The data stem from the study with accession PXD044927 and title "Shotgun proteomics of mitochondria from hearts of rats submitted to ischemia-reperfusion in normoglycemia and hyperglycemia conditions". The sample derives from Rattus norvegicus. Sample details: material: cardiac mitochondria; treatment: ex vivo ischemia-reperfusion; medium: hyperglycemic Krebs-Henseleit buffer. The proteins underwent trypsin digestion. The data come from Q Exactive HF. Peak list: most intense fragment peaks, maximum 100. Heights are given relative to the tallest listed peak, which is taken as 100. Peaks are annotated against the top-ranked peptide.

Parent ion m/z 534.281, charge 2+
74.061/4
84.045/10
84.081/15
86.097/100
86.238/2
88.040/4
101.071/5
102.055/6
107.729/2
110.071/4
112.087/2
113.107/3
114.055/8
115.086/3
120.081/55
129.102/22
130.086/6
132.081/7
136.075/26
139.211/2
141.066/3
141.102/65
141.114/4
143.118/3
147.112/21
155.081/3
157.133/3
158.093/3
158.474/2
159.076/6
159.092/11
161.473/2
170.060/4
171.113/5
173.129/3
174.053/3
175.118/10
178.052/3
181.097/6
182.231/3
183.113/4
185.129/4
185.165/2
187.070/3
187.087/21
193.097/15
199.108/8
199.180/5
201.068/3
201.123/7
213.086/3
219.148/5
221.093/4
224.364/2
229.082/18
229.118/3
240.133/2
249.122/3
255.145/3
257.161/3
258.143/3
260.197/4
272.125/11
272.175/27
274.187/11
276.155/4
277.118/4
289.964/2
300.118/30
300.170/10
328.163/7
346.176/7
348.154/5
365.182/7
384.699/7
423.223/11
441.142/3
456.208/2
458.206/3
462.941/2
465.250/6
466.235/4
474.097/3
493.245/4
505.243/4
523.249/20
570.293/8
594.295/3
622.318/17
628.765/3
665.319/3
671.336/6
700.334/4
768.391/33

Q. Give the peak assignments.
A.
* 147.112 = y1
* 276.155 = y2
* 423.223 = y3
* 570.293 = y4
* 671.336 = y5
* 768.391 = y6
* 384.699 = y6^2
* 300.170 = b2
* 129.102 = y1-H2O
* 130.086 = y1-NH3
* 258.143 = y2-H2O
* 272.175 = a2
* 328.163 = internal PTF-H2O
* 346.176 = internal PTF
* 493.245 = internal PTFF
* 74.061 = immonium T
* 84.045 = immonium E-H2O
* 84.081 = immonium K-NH3
* 86.097 = immonium L/I
* 102.055 = immonium E
* 120.081 = immonium F
* 159.092 = immonium W

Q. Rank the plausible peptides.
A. LWPTFFEK
Estimated probability: 99%
Alternatives: none